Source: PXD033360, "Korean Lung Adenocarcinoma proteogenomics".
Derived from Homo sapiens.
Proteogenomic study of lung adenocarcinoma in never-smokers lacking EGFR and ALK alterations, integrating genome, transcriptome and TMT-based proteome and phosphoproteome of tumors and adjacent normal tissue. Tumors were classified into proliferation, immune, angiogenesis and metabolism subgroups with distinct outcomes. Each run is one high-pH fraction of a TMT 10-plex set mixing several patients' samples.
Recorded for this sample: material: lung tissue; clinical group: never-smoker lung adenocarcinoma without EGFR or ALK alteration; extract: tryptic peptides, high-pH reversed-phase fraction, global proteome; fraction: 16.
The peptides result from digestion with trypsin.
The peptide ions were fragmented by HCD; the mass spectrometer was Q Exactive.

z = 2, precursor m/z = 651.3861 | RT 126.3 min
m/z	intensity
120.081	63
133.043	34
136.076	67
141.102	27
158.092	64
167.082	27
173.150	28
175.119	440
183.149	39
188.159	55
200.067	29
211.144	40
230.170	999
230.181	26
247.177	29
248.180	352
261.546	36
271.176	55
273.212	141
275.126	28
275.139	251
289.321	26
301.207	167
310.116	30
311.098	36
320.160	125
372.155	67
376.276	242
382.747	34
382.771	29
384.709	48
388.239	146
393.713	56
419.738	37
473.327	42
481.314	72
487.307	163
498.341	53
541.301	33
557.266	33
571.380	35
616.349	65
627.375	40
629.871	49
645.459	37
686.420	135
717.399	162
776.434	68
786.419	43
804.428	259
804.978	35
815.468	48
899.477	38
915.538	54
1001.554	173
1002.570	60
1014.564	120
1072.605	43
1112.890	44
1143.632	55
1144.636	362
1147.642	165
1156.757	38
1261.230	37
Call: [+229.1629]-ASVETSPLLR 0.99
PTMs: a TMT 6/10/11-plex tag on the N-terminus
Elemental formula: C54[13C]4H101N14[15N]O18
Share of listed intensity explained: 52%
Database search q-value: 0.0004
Protein match: Diphosphomevalonate decarboxylase (MVD, P53602)
Residues: 217-226
Protein's organism: Homo sapiens
Precursor neutral mass: 1300.758 Da
Residues the ladder does not order: P7-L8
Interpreted peaks: cleaved tag at 230.170 | y1 at 175.119 | b6 at 804.428 | y9 at 1001.554 | b1 at 301.207 | b3 at 487.307 | b5 at 717.399 | b2 at 388.239 | a1 at 273.212 | y6 at 686.420 | b8 at 1014.564 | y4-NH3 at 481.314 | a6 at 776.434 | b4 at 616.349 | y1-NH3 at 158.092 | y2-NH3 at 271.176 | y4 at 498.341 | y7 at 815.468 | b6-H2O at 786.419